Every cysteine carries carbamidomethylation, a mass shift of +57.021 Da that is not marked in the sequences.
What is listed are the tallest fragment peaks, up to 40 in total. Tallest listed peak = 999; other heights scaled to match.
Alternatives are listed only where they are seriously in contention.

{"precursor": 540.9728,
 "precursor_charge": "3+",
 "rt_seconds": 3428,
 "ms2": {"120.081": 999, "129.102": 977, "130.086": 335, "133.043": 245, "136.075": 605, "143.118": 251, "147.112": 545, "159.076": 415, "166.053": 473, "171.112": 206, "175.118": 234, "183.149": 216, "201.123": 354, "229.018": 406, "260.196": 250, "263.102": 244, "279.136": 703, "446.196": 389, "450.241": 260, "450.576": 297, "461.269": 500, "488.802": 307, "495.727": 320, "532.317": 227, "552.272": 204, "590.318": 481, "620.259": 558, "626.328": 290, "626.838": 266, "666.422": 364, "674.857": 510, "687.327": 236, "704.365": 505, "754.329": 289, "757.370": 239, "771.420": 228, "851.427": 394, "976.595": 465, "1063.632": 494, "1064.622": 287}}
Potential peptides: {"LGNSSVSPNVGHLVLK": "90%"}
Mods: none
Mass error: -1.8 ppm
Share of listed intensity explained: 28%
Precursor neutral mass: 1619.897 Da
Order not fixed by the main ion series: L1-G2, N3-V6, P8-V10, G11-V14
Assignments:
y1-H2O: 129.102
y1: 147.112
y10: 1063.632
y9: 976.595
y6: 666.422
y1-NH3: 130.086
y9++: 488.802
a2: 143.118
y2: 260.196
y10++: 532.317
b2: 171.112

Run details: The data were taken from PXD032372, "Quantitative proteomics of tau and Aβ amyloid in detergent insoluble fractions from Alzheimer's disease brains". organism=Homo sapiens. The sample: material: frontal cortex; clinical group: Alzheimer's disease. Cleaved with trypsin. For these measurements the instrument was Orbitrap Eclipse and fragmentation was done by HCD.